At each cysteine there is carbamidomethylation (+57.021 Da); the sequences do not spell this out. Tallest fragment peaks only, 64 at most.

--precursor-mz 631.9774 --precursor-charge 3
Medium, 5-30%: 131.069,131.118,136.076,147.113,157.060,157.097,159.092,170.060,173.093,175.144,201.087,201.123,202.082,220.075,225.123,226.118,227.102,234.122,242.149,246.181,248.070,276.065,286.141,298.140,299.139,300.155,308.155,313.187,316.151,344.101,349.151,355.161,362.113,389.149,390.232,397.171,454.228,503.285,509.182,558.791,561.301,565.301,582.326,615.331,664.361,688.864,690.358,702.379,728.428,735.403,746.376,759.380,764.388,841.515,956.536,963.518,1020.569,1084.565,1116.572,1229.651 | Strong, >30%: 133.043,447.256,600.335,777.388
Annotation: 600.335 = y6, 133.043 = imm C(cam), 147.113 = y1, 246.181 = y2, 157.097 = b2, 355.161 = internal-PGAE, 389.149 = internal-LCD, 1116.572 = y10, 349.151 = internal-SNF, 362.113 = internal-CSN, 841.515 = y8, 728.428 = y7, 509.182 = internal-CSNF, 454.228 = internal-PGAEV, 615.331 = y11(2+), 558.791 = y10(2+), 582.326 = y6-H2O, 956.536 = y9, 1229.651 = y11, 226.118 = internal-PGA, 300.155 = internal-AEV, 688.864 = y12(2+), 344.101 = internal-CSN-H2O, 503.285 = y5
Assignment: GVCSNFLCDLKPGAEVK (confident, 99%)
Modified residues: only the fixed ones
Calculated monoisotopic mass: 1892.9125 Da
Precursor error: -1.1 ppm
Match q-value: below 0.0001
Neutral mass: 1892.910 Da
Residues whose order the peaks leave open: G1-V2, C3-N5, G13-E15

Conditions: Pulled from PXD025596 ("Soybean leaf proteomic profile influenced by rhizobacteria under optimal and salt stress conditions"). Organism: Glycine max. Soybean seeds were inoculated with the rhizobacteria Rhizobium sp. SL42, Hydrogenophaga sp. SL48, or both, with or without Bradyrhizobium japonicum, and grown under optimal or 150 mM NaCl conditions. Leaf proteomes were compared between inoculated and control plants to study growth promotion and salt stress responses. Experimental condition: material: leaf; setting: growth chamber, vermiculite; time: 28 days after planting. The peptides result from digestion with trypsin. Spectra were acquired on Q Exactive HF.